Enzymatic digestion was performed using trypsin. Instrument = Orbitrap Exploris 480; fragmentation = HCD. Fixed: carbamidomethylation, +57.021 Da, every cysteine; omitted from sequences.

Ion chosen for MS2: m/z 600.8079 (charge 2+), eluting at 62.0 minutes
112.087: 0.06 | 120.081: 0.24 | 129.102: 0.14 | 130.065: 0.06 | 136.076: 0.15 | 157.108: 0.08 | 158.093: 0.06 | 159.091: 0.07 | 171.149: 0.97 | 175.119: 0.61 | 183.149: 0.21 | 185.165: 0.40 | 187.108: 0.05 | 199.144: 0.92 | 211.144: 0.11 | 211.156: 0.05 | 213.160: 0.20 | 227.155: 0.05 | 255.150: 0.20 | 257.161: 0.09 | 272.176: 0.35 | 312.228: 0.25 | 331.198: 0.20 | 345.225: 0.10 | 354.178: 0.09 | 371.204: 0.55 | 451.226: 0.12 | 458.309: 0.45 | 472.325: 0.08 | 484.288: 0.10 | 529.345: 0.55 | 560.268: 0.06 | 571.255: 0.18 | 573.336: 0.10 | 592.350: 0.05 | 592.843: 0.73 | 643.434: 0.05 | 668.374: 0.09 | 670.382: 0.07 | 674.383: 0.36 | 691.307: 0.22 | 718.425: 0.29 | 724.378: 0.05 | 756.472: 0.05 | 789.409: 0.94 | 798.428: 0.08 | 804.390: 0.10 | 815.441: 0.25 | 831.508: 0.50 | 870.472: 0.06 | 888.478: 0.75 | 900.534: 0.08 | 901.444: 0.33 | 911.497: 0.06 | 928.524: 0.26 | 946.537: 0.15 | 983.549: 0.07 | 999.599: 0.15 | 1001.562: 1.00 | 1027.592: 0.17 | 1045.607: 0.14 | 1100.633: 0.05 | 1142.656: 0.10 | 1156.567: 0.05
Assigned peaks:
* 129.102 = y1-18
* 159.091 = imm(W)
* 272.176 = a2
* 331.198 = y3
* 451.226 = y8^2
* 560.268 = y5
* 691.307 = y6
* 804.390 = y7
* 901.444 = y8
Sequence: WLPIMNDPSK [0.90]
Formula: C55H85N13O15S | Matched intensity: 11% | Cleavages seen: 5 of 9 | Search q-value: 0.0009
Another precursor seems to contribute: RVDIPSFLVR, charge 2, m/z 601.36; its peaks: y1 175.119, b3 371.204, b4 484.288, b6 668.374, y6 718.425, b7 815.441, y7 831.508, b8 928.524, y8 946.537, b9 1027.592, y9 1045.607